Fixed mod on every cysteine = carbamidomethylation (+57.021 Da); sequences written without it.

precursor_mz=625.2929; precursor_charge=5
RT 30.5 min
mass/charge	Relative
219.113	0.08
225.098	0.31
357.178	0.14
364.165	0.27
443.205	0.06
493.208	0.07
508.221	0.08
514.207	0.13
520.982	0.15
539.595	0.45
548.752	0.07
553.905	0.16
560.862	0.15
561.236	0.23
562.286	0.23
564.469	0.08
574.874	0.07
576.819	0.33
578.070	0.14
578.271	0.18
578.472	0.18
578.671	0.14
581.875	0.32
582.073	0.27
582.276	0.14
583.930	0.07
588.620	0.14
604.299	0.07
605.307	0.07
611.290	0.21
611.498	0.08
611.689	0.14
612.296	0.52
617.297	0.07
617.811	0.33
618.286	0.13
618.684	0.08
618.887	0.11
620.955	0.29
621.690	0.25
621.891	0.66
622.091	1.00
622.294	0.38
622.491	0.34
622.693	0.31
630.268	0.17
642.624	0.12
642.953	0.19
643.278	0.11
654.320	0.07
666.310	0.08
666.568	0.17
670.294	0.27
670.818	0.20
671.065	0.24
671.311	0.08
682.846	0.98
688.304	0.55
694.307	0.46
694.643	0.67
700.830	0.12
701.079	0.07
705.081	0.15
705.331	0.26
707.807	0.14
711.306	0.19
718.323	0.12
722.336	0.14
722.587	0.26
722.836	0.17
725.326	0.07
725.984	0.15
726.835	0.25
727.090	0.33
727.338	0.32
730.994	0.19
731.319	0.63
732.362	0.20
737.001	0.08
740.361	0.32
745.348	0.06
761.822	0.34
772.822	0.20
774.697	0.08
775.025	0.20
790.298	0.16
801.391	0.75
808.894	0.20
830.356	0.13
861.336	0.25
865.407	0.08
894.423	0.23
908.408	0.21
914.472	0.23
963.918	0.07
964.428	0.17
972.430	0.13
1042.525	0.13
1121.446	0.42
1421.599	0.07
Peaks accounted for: y3+ = 364.17, y4+ = 493.21, y5+ = 630.27, y6+ = 790.30, y7+ = 861.34, y9+ = 1121.45, y9++ = 561.24, y12+ = 1421.60, y12++ = 711.31, y13++ = 761.82, y13+++ = 508.22, y14++ = 830.36, y14+++ = 553.91, y16++ = 908.41, y17++ = 972.43, y18+++ = 694.31, y19+++ = 737.00, y20+++ = 774.70, b2+ = 219.11, b4+ = 443.21, b7+ = 688.30, b8+ = 801.39, b9+ = 914.47, b10+ = 1042.53, b12++ = 654.32, b13++ = 682.85, y17-NH3++ = 963.92, b7-H2O+ = 670.29, precursor-H2O^5 = 621.69, precursor-NH3^5 = 621.89, precursor-NH3^5 isotope = 622.09, precursor-NH3^5 2nd isotope = 622.29, precursor-NH3^5 3rd isotope = 622.49, y18+++ isotope = 694.64, y20+++ isotope = 775.03
Top hit: AFSHSSALIQHQGVHTGDKPYACHECGK
Conf.: confident, 99%
PTMs: only the fixed ones; Elemental formula: C133H200N42O42S2; Monoisotopic mass: 3121.4247 Da; Bond coverage: 18 of 27; From protein: Zinc finger protein 16 (ZNF16, P17020); Location: 497-524; Organism: Homo sapiens; Neutral mass: 3121.428 Da

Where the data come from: Sample: Homo sapiens. Experimental condition: strain: U2OS; treatment: hydroxyurea; time: 2 h; extract: His10-SUMO-2 conjugate purification (denaturing). The proteins were cleaved with trypsin. Fragmentation: HCD.